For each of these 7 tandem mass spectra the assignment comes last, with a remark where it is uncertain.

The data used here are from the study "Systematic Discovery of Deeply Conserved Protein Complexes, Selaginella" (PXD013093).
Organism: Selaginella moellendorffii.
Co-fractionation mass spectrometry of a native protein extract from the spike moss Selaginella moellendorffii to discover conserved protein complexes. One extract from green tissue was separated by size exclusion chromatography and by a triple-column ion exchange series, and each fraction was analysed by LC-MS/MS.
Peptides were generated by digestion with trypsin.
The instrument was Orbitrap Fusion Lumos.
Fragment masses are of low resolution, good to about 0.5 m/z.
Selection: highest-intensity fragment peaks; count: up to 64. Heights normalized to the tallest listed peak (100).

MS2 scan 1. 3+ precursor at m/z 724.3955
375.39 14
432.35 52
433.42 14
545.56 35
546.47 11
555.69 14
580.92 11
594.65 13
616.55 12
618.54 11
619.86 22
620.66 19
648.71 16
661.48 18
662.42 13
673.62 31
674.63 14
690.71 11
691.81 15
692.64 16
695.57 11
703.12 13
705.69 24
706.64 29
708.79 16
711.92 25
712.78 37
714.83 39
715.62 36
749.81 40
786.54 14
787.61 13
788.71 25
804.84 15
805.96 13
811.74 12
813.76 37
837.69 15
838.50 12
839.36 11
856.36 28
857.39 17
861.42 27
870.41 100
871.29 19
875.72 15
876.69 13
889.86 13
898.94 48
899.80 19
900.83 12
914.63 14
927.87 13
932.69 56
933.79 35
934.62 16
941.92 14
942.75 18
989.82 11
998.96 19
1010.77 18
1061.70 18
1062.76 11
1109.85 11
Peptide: no reliable match
Measured neutral mass: 2170.165 Da

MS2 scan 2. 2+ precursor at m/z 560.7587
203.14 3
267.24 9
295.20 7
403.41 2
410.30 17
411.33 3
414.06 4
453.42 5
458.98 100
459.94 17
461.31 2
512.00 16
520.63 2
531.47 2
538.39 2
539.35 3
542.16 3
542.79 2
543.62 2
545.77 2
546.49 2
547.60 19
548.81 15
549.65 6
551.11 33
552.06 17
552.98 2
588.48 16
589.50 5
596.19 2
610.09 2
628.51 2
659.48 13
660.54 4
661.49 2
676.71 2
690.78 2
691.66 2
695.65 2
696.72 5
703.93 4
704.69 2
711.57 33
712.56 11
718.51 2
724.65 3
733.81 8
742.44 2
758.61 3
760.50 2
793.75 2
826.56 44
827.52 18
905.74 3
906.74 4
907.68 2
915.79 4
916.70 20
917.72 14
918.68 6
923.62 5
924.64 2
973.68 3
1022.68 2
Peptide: no reliable match
Measured neutral mass: 1119.503 Da

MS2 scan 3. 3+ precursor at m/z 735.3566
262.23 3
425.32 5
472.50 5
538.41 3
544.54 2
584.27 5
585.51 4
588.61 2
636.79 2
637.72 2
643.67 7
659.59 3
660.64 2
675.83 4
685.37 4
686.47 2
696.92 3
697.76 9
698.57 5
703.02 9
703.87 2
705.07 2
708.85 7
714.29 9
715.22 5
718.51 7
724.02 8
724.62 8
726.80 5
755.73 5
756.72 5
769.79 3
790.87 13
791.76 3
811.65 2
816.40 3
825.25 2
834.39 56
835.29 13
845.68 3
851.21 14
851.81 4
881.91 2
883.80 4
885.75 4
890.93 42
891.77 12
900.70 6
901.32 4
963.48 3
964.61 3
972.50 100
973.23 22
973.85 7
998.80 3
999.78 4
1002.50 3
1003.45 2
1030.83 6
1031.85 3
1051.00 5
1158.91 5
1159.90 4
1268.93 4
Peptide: NM(ox)YLSTEEFLDSVAGDLKR
Estimated probability: 75%
Close rivals: anything else (prob. 25%)
Measured neutral mass: 2203.048 Da
Matched peaks: 834.39 y15++, 890.93 y16++, 790.87 y14++, 697.76 y18+++, 425.32 b3, 262.23 b2, 845.68 y8, 538.41 b4

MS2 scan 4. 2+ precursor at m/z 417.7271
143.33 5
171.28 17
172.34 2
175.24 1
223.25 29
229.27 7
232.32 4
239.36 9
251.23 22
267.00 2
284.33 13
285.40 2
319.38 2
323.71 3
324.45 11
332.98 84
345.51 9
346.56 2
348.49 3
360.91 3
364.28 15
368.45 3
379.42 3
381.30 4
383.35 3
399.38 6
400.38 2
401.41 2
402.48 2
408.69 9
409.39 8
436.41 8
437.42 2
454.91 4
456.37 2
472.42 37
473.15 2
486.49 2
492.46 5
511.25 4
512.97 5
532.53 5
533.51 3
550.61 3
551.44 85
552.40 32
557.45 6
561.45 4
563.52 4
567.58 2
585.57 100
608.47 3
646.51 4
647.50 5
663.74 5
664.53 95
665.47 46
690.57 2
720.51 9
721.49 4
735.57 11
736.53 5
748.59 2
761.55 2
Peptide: VADLGFGR
Estimated probability: 40%
Close rivals: VALDGFGR (prob. 20%); anything else (prob. 40%)
The peaks leave doubt about the order of one residue pair.
Measured neutral mass: 833.440 Da
Matched peaks, taking the likeliest candidate: 664.53 y6, 332.98 y6++, 665.47 y6 isotope, 171.28 b2, 735.57 y7, 408.69 precursor-H2O++, 436.41 y4, 399.38 b4, 532.53 y5-NH3, 736.53 y7 isotope, 647.50 y6-NH3, 143.33 a2, 381.30 b4-H2O, 232.32 y2, 646.51 y6-H2O, 379.42 y3, 456.37 b5, 437.42 y4 isotope, 175.24 y1

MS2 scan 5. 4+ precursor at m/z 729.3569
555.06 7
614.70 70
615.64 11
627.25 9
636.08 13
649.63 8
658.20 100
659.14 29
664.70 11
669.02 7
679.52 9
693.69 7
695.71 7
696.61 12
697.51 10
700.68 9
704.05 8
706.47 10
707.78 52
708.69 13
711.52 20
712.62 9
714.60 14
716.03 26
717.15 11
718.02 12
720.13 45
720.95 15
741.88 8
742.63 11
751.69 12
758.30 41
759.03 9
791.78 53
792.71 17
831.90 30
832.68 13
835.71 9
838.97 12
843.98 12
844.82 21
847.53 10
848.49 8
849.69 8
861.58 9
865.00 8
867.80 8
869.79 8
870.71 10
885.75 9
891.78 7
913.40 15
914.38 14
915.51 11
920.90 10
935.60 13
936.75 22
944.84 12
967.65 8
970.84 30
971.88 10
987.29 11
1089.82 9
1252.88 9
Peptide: no peptide assigned
Measured neutral mass: 2913.398 Da

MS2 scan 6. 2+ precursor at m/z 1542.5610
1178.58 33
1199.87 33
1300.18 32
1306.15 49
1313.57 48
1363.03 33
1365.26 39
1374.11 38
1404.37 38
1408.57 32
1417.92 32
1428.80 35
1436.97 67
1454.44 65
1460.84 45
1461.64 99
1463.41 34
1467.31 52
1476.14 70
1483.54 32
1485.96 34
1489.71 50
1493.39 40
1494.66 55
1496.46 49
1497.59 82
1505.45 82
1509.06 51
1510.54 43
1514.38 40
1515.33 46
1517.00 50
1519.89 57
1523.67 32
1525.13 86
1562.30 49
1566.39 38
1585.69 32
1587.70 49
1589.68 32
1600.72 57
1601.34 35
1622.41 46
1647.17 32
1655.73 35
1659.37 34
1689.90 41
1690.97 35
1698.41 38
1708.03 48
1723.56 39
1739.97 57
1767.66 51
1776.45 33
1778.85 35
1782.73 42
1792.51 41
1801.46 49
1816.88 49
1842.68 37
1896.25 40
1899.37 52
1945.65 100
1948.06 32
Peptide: no confident match
Measured neutral mass: 3083.107 Da

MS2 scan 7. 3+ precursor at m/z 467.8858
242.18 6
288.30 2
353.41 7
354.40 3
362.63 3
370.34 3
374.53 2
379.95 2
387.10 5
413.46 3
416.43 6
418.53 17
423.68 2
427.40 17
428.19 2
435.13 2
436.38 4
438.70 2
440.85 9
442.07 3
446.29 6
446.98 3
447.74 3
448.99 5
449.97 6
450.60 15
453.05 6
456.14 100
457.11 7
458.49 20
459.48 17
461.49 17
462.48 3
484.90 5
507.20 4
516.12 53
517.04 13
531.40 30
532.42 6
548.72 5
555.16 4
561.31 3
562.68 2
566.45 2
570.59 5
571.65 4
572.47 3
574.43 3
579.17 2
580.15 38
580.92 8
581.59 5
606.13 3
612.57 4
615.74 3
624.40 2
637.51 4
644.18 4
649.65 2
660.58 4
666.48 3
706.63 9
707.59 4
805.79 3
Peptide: ELQHM(ox)SEDQIR
Estimated probability: 95%
PTMs: oxidation on M5; Formula: C56H92N18O22S; Calculated mass: 1400.6354 Da; Species: Selaginella moellendorffii; Measured neutral mass: 1400.636 Da; Residues whose order the peaks leave open: E1-L2, H4-E7, D8-Q9, I10-R11
Matched peaks: 516.12 y8++, 580.15 y9++, 531.40 y4, 427.40 b7-H2O++, 532.42 y4 isotope, 288.30 y2